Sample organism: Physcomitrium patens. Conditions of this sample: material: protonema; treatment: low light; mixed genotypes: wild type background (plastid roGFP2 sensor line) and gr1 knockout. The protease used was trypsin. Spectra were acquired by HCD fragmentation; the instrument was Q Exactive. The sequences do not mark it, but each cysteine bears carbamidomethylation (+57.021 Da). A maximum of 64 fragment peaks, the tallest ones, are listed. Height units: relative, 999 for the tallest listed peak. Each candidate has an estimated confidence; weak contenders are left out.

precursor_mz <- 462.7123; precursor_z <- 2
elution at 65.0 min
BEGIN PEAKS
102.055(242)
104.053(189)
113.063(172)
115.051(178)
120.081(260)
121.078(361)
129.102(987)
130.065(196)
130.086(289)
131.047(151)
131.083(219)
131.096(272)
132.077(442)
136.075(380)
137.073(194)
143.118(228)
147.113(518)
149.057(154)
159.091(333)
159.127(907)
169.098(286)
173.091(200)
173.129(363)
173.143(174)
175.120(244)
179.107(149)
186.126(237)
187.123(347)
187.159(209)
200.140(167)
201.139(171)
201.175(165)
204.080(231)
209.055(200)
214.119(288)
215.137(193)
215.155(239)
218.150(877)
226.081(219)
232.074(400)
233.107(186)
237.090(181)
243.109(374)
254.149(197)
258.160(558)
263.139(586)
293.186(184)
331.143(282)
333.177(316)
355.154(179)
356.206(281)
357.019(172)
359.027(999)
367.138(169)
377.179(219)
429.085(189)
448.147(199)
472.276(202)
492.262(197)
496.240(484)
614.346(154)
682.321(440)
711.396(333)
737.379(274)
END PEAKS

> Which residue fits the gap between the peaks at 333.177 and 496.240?
The distance between the peaks is 163.063, which fits the residue mass of tyrosine (Y), 163.063.

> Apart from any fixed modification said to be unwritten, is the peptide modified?
No, none to report.

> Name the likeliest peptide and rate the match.
NQWYDAK (high)

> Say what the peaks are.
129.102 is y(1)-H2O | 218.150 is y(2) | 147.113 is y(1) | 496.240 is y(4) | 682.321 is y(5) | 136.075 is immonium Y | 243.109 is b(2) | 159.091 is immonium W | 333.177 is y(3) | 130.086 is y(1)-NH3 | 226.081 is b(2)-NH3 | 200.140 is y(2)-H2O

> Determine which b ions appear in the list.
b2.